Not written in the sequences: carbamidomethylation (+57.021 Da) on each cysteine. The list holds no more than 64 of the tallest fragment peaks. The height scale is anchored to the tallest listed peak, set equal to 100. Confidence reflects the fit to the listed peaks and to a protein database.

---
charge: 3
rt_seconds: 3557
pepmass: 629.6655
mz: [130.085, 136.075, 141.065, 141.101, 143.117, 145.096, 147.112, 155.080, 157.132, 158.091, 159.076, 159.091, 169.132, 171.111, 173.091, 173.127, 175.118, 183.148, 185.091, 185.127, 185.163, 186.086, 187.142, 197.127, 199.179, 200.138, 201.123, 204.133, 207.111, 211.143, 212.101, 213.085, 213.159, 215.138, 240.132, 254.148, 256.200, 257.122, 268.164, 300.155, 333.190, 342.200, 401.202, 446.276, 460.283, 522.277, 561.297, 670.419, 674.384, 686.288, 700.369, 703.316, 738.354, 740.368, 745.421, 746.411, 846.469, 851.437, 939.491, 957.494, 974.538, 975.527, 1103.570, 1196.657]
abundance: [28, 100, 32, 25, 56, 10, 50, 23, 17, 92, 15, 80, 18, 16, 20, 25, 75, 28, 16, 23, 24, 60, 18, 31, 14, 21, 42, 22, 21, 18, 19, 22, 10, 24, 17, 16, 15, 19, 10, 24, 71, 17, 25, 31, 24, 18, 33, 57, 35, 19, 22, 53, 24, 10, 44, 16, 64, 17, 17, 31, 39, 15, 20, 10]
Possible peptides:
* NAAKTCGPLQTALDLWK: 99%
Chemical formula: C83H135N23O25S | Calculated mass: 1885.9720 Da | Backbone bonds with an ion: 11 of 16 | Protein's organism: Phaeodactylum tricornutum | Measured neutral mass: 1885.975 Da | Stretches of unproven order: N1-A2, K4-G7, P8-L9
Peak identities: 158.091 [a2], 159.091 [W immonium], 333.190 [y2], 846.469 [y7], 186.086 [b2], 703.316 [b7], 147.112 [y1], 745.421 [y6], 974.538 [y8], 674.384 [y5], 561.297 [y4], 446.276 [y3], 957.494 [y8-NH3], 130.085 [y1-NH3], 183.148 [int PL-CO], 401.202 [int TALD], 300.155 [int ALD], 155.080 [int GP], 185.127 [int AL], 200.138 [int AK], 173.091 [int TA], 257.122 [b3], 686.288 [b7-NH3], 211.143 [int PL], 851.437 [y15²⁺], 157.132 [int AL-CO], 342.200 [int LDL], 268.164 [int GPL], 145.096 [int TA-CO]

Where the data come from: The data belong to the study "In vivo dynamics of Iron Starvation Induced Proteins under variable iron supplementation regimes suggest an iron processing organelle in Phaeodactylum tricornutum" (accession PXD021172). The sample was sourced from Phaeodactylum tricornutum. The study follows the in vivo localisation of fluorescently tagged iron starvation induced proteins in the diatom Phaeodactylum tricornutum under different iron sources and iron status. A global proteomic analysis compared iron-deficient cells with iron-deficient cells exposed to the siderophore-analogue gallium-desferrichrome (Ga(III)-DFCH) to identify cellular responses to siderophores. Recorded for this sample: material: cells. Protein cleavage by trypsin. Note that the instrument was Q Exactive Plus.